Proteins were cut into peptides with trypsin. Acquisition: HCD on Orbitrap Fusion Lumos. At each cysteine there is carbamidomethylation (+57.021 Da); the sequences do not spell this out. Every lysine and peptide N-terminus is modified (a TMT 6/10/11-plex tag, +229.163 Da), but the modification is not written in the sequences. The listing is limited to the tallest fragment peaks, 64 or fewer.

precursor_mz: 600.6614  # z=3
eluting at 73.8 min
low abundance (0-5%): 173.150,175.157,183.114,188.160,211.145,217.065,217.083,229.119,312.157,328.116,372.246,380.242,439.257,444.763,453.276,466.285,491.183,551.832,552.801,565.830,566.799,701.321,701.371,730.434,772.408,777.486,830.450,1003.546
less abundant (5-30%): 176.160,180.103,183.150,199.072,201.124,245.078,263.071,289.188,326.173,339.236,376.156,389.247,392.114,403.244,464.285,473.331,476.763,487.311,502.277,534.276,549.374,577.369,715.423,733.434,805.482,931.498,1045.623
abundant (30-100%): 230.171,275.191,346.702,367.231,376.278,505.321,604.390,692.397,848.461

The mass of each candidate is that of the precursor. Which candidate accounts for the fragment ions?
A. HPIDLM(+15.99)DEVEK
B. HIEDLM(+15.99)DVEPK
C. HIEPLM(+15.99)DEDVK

A

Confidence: almost certain, 99%
Fragment matches:
376.278: y1
505.321: y2
604.390: y3
733.434: y4
848.461: y5
367.231: b1
464.285: b2
577.369: b3
289.188: b3^2
692.397: b4
346.702: b4^2
805.482: b5
403.244: b5^2
476.763: b6^2
534.276: b7^2
487.311: y2-H2O
715.423: y4-H2O
830.450: y5-H2O
931.498: y6-CH4SO
1003.546: b7-CH4SO
339.236: a1
549.374: a3
777.486: a5
183.150: internal PI-CO
201.124: internal ID-CO
211.145: internal PI
217.083: internal DE-CO
229.119: internal ID
245.078: internal DE
263.071: internal M(+15.99)D
326.173: internal PID
376.156: internal DLM(+15.99)
392.114: internal M(+15.99)DE
439.257: internal PIDL
491.183: internal DLM(+15.99)D
701.321: internal PIDLM(+15.99)D
230.171: tag ion